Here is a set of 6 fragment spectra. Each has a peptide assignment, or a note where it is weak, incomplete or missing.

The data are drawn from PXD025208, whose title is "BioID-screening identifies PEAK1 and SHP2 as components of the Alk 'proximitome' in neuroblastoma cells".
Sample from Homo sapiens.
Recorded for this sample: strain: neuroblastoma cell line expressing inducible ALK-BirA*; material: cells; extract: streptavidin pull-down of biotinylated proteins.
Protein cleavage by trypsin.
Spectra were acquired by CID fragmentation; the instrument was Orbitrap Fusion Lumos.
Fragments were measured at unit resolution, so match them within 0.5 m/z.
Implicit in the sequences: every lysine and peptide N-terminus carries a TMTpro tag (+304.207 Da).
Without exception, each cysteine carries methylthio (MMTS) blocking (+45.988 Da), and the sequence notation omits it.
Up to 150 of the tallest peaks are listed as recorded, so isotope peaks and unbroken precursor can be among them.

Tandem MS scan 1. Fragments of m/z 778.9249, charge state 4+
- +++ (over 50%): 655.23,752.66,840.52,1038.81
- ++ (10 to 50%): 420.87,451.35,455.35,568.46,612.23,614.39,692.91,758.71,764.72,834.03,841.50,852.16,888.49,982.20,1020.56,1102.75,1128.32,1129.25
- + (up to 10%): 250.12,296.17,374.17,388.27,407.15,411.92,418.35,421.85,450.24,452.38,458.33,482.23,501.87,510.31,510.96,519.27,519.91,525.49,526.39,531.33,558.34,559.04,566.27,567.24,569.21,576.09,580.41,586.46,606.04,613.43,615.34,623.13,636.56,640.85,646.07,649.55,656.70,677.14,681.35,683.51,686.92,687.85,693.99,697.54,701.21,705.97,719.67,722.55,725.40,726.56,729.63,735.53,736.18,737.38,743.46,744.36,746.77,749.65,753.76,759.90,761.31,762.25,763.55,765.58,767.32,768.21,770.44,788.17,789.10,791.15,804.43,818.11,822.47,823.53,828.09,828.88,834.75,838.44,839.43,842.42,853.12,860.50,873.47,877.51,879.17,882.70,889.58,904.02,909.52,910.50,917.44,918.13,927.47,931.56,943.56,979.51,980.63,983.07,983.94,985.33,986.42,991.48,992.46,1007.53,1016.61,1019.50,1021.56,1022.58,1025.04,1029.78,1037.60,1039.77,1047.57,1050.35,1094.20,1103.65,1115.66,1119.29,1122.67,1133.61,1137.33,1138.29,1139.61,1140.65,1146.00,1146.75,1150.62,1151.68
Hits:
* KHQELQAMQMELQS[-18.0106]PEYK	highly likely
Mods: dehydration on S14
Chemical formula: C119[13C]21H225N29[15N]6O39S2
Precursor error: +1.2 ppm
Intensity explained: 57%
Precursor neutral mass: 3111.670 Da
Marked peaks: 451.35 y1+, 614.39 y2+, 743.46 y3+, 840.52 y4+, 420.87 y4++, 909.52 y5+, 455.35 y5++, 1037.60 y6+, 788.17 b8++, 852.16 b9++, 568.46 b9+++, 612.23 b10+++, 982.20 b11++, 655.23 b11+++, 1038.81 b12++, 692.91 b12+++, 1102.75 b13++, 735.53 b13+++, 758.71 b14+++, 834.03 b16+++, 888.49 b17+++, 725.40 y3-H2O+, 822.47 y4-H2O+, 1020.56 y6-NH3+, 1128.32 b14-H2O++, 452.38 y1+ M+1, 615.34 y2+ M+1, 744.36 y3+ M+1, 823.53 y4-H2O+ M+1, 841.50 y4+ M+1, 910.50 y5+ M+1, 1021.56 y6-NH3+ M+1

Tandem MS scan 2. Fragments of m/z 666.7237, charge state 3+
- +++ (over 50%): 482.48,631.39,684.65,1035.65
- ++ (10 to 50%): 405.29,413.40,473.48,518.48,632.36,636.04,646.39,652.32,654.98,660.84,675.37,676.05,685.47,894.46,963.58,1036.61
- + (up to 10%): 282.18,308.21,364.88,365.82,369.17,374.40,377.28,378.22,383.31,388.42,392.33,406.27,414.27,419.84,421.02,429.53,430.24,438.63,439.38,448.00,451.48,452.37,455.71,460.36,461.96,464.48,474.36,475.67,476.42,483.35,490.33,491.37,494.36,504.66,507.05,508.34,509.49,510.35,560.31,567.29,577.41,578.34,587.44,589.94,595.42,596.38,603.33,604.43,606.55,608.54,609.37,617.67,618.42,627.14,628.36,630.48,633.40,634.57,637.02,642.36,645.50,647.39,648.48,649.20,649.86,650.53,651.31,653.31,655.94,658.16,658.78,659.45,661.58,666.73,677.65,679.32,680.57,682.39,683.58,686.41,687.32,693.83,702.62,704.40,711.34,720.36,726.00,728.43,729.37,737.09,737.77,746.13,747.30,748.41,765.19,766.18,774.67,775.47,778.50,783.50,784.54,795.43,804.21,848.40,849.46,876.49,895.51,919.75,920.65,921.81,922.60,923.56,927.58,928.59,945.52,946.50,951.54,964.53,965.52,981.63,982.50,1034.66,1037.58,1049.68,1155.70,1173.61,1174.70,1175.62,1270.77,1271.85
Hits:
* SPAAPPPLPT[-18.0106]TSSGK	about even
* SPAAPPPLPTT[-18.0106]SSGK	less likely
* SPAAPPPLPTTS[-18.0106]SGK	less likely
The doubt is over which residue is modified.
Precursor neutral mass: 1997.149 Da
Marked peaks for the first candidate: 451.48 y1+, 508.34 y2+, 595.42 y3+, 682.39 y4+, 963.58 y7+, 482.48 y7++, 1173.61 y9+, 636.04 y10++, 684.65 y11++, 560.31 b3+, 631.39 b4+, 728.43 b5+, 364.88 b5++, 413.40 b6++, 1035.65 b8+, 518.48 b8++, 577.41 y3-H2O+, 473.48 y7-H2O++, 675.37 y11-H2O++, 509.49 b8-H2O++, 660.84 prec-H2O+++, 452.37 y1+ M+1, 596.38 y3+ M+1, 632.36 b4+ M+1, 683.58 y4+ M+1, 729.37 b5+ M+1, 964.53 y7+ M+1, 1036.61 b8+ M+1, 1174.70 y9+ M+1

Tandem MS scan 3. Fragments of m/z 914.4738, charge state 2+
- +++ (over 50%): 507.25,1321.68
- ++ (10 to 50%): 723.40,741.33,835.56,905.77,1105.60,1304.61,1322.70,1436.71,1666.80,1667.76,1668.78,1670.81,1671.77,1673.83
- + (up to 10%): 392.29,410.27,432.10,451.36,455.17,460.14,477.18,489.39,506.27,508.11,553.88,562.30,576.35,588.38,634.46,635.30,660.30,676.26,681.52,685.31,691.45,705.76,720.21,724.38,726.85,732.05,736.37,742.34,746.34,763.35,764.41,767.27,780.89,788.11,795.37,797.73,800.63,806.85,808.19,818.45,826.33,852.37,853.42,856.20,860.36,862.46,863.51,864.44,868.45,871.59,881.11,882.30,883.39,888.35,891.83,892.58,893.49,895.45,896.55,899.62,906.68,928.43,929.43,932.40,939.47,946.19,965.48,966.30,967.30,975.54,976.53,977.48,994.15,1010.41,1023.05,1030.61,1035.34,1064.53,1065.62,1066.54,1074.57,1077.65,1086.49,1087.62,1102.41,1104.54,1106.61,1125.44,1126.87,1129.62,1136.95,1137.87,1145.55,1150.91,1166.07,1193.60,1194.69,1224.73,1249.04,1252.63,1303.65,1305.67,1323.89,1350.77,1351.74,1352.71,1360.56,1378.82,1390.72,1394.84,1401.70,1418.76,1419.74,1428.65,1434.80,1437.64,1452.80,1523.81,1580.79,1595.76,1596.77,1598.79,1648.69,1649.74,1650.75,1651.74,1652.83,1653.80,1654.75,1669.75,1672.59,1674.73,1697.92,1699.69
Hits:
* SN[+0.9840]QEVLEFVTSGGR	more likely than not
* SNQ[+0.9840]EVLEFVTSGGR	less likely
The doubt is over which residue is modified.
Precursor neutral mass: 1826.933 Da
Marked peaks for the first candidate: 477.18 y5+, 576.35 y6+, 723.40 y7+, 852.37 y8+, 965.48 y9+, 1064.53 y10+, 1193.60 y11+, 1321.68 y12+, 1436.71 y13+, 392.29 b1+, 507.25 b2+, 635.30 b3+, 764.41 b4+, 863.51 b5+, 976.53 b6+, 1105.60 b7+, 1252.63 b8+, 1351.74 b9+, 1452.80 b10+, 1653.80 b13+, 1303.65 y12-H2O+, 1304.61 y12-NH3+, 1418.76 y13-H2O+, 489.39 b2-H2O+, 1087.62 b7-H2O+, 835.56 a5+, 905.77 prec-H2O++, 508.11 b2+ M+1, 724.38 y7+ M+1, 853.42 y8+ M+1, 864.44 b5+ M+1, 966.30 y9+ M+1, 977.48 b6+ M+1, 1065.62 y10+ M+1, 1106.61 b7+ M+1, 1194.69 y11+ M+1, 1305.67 y12-NH3+ M+1, 1322.70 y12+ M+1, 1352.71 b9+ M+1, 1437.64 y13+ M+1, 1654.75 b13+ M+1

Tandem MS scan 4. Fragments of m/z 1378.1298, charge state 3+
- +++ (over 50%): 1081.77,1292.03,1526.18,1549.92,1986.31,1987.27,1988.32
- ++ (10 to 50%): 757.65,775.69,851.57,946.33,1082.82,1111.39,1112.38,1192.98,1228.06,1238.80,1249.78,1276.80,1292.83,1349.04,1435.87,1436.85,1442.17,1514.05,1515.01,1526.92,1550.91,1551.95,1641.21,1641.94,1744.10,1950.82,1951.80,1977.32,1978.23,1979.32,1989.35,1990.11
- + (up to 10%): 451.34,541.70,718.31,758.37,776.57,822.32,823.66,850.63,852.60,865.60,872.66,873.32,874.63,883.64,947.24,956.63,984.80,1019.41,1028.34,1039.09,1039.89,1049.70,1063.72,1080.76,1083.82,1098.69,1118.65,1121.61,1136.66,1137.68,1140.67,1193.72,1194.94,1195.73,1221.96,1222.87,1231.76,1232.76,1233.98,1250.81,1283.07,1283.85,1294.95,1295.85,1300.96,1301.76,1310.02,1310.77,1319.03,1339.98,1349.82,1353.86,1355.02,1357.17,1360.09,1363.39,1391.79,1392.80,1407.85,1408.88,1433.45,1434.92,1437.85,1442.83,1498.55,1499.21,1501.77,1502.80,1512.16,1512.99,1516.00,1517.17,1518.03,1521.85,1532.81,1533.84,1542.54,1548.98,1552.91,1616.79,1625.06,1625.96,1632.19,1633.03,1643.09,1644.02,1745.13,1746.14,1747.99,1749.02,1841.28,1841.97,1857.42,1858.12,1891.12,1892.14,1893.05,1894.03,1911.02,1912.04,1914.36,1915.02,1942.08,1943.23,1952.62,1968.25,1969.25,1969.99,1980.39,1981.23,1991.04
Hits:
* NKPTSLWNPTYGSWFTEKPTKK with an M+1 precursor	more likely than not
* NKPTSLWN[+0.9840]PTYGSWFTEKPTKK	less likely
The extra dalton could be deamidation or an isotope peak.
Precursor neutral mass: 4131.368 Da (M+1 peak)
Marked peaks for the first candidate: 451.34 y1+, 883.64 y2+, 1081.77 y4+, 1514.05 y5+, 757.65 y5++, 1643.09 y6+, 1744.10 y7+, 872.66 y7++, 1891.12 y8+, 946.33 y8++, 1111.39 y11++, 1192.98 y12++, 1292.03 y14++, 1349.04 y15++, 1442.17 y16++, 1498.55 y17++, 1641.21 y20++, 851.57 b2+, 1049.70 b4+, 1136.66 b5+, 1249.78 b6+, 1435.87 b7+, 1549.92 b8+, 775.69 b8++, 1747.99 b10+, 1911.02 b11+, 1968.25 b12+, 1526.18 b18++, 1228.06 b21+++, 1063.72 y4-H2O+, 1118.65 b5-H2O+, 1231.76 b6-H2O+, 852.60 b2+ M+1, 1082.82 y4+ M+1, 1137.68 b5+ M+1, 1250.81 b6+ M+1, 1436.85 b7+ M+1, 1515.01 y5+ M+1, 1550.91 b8+ M+1, 1644.02 y6+ M+1, 1745.13 y7+ M+1, 1749.02 b10+ M+1, 1892.14 y8+ M+1, 1912.04 b11+ M+1, 1969.25 b12+ M+1

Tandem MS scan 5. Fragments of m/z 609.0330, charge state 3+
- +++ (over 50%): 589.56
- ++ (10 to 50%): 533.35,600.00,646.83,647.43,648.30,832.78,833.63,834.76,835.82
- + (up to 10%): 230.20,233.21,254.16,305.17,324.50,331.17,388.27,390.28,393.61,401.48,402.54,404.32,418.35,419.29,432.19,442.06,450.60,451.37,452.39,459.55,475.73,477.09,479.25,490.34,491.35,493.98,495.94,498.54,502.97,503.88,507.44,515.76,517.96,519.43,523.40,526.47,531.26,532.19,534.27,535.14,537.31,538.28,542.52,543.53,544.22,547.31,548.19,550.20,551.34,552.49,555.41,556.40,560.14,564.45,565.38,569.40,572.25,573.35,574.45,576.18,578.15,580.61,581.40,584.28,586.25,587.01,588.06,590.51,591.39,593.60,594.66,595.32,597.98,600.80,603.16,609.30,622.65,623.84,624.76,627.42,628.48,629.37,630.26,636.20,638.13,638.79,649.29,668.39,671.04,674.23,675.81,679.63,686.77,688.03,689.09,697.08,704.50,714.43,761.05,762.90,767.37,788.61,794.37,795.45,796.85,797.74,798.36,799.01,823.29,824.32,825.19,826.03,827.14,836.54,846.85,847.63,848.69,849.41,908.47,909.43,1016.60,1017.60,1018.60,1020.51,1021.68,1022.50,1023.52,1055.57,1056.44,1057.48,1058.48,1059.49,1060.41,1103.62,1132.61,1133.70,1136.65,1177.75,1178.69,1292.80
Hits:
* LDN[+0.9840]FINRPVK	almost certain
Mods: deamidation on N3
Chemical formula: C71[13C]14H139N17[15N]4O22
Precursor error: +0.9 ppm
Intensity explained: 43%
Precursor neutral mass: 1824.077 Da
Marked peaks: 451.37 y1+, 550.20 y2+, 647.43 y3+, 515.76 y6++, 589.56 y7++, 646.83 y8++, 704.50 y9++, 418.35 b1+, 533.35 b2+, 648.30 b3+, 795.45 b4+, 908.47 b5+, 688.03 b9++, 603.16 prec-H2O+++, 419.29 b1+ M+1, 452.39 y1+ M+1, 534.27 b2+ M+1, 649.29 b3+ M+1, 909.43 b5+ M+1

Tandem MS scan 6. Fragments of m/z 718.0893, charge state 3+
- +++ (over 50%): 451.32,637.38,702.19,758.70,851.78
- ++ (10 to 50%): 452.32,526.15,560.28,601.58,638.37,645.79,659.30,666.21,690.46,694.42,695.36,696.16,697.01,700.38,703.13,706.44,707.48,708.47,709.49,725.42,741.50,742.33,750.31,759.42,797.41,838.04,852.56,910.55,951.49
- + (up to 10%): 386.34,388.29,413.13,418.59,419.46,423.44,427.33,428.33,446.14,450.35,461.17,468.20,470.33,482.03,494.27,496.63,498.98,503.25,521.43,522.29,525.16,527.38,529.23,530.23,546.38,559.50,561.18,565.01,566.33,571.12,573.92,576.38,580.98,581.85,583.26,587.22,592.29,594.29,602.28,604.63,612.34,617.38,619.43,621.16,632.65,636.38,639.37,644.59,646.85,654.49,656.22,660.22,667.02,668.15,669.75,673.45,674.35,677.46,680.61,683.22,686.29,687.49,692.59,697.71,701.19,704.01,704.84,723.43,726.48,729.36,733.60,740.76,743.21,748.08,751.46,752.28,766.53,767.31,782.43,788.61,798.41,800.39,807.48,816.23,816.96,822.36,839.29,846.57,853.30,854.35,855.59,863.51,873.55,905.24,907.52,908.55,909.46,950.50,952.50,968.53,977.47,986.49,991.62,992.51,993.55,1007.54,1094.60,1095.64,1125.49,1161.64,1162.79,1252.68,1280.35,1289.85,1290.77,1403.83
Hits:
* GYSLPEPIQLLN[+0.9840]AK	highly likely
Mods: deamidation on N12
Chemical formula: C87[13C]14H164N18[15N]4O28
Precursor error: +1.1 ppm
Intensity explained: 40%
Precursor neutral mass: 2151.246 Da
Marked peaks: 451.32 y1+, 637.38 y3+, 863.51 y5+, 991.62 y6+, 601.58 y8++, 666.21 y9++, 612.34 b3+, 725.42 b4+, 951.49 b6+, 1161.64 b8+, 702.19 b10++, 758.70 b11++, 816.23 b12++, 851.78 b13++, 619.43 y3-H2O+, 594.29 b3-H2O+, 707.48 b4-H2O+, 525.16 b2+ or b7++, 452.32 y1+ M+1, 638.37 y3+ M+1, 726.48 b4+ M+1, 952.50 b6+ M+1, 992.51 y6+ M+1, 1162.79 b8+ M+1